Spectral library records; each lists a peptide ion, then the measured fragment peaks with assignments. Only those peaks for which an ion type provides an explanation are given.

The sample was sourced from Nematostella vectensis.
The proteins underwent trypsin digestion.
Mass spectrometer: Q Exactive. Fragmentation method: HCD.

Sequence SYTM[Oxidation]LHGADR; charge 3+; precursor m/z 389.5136
86.097	73	immonium L/I
88.040	21	immonium D
104.053	20	immonium M
110.072	194	immonium H
136.076	376	immonium Y
175.119	196	y1
223.108	999	a2
223.154	19	int LH-CO
249.091	148	int TM[Oxidation]
251.103	53	b2
251.150	29	int LH
278.135	222	y5 2+
290.145	19	y2
334.677	69	y6 2+
361.182	29	y3
362.177	39	int TM[Oxidation]L
376.197	57	y7-CH4SO 2+
383.509	11	precursor-H2O 3+
408.193	74	y7 2+
418.205	320	y4
426.720	311	y8-CH4SO 2+
449.714	39	y8-H2O 2+
458.719	277	y8 2+
508.252	31	y9-CH4SO 2+
531.244	30	y9-H2O 2+
540.248	20	y9 2+
555.263	231	y5
668.348	169	y6
751.379	11	y7-CH4SO
Posterior probability: 99%